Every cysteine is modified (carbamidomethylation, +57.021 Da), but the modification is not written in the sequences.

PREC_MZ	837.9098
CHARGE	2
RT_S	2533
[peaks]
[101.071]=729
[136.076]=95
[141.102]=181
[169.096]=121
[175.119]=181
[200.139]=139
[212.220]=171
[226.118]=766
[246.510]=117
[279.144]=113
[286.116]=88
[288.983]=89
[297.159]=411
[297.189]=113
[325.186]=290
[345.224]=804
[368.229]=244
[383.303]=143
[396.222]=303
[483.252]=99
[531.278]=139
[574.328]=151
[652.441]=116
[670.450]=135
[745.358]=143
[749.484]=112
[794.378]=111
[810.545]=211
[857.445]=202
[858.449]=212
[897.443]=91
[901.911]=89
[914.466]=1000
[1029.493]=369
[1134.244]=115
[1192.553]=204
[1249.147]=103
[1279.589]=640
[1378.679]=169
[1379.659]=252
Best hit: APQVSYDGPGTAADGLR, near certain
PTMs: none
Share of listed intensity explained: 77%
Neutral mass: 1673.805 Da
Annotated peaks: {"y1 +R": 175.119, "y3 +GL": 345.224, "y5 +AD": 531.278, "y9": 857.445, "y10 +G": 914.466, "y11 +D": 1029.493, "y12 +Y": 1192.553, "y13 +S": 1279.589, "y14 +V": 1378.679, "b2 +AP": 169.096, "b3 +Q": 297.159, "b4 +V": 396.222, "b5 +S": 483.252, "y10-NH3": 897.443, "y15-NH3 2+": 745.358, "b3-H2O": 279.144, "a2": 141.102, "a4": 368.229, "internal PQ": 226.118, "internal PQV": 325.186, "imm(Q)": 101.071, "imm(Y)": 136.076, "y9 13C": 858.449}

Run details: Digestion of the proteins employed trypsin.